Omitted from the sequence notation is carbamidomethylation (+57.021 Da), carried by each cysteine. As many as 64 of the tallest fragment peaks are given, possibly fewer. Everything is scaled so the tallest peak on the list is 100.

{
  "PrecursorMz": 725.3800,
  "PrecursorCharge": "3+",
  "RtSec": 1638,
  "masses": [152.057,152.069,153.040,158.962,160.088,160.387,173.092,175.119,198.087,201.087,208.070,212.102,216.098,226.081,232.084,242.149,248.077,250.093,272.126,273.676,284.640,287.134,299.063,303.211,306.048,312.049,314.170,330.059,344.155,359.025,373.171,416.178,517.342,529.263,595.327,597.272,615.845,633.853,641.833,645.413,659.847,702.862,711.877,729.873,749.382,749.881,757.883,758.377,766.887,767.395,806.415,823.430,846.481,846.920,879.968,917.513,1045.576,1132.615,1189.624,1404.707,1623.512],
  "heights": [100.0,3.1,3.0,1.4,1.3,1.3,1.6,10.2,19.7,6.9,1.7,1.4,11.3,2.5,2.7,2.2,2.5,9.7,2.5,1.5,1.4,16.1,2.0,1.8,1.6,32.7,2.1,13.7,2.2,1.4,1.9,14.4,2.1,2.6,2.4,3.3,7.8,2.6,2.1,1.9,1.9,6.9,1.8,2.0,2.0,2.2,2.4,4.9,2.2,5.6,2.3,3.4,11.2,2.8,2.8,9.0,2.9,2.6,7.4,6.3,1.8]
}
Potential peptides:
- (carb)-TAAELLQSQGSQAGGSQTLKR 99%
Chemical formula: C88H152N30O34 | Monoisotopic mass: 2173.1087 Da | Intensity explained: 39% | Taxon: Homo sapiens | Order taken from the database: T1-A2, S8-Q9, G14-S16, T18-L19
Explained peaks: 175.119 y1, 198.087 b2-H2O, 216.098 b2, 272.126 int. AAE, 287.134 b3, 303.211 y2, 314.170 int. AEL, 344.155 int. QSQ, 416.178 b4, 517.342 y4, 529.263 b5, 595.327 y12(2+), 645.413 y5, 702.862 y14(2+), 757.883 y15-H2O(2+), 758.377 y15-NH3(2+), 766.887 y15(2+), 823.430 y16(2+), 846.481 y8, 879.968 y17(2+), 917.513 y9, 1045.576 y10, 1132.615 y11, 1189.624 y12, 1404.707 y14

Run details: Organism(s): Homo sapiens. Digestion enzyme: trypsin. Fragmented using HCD.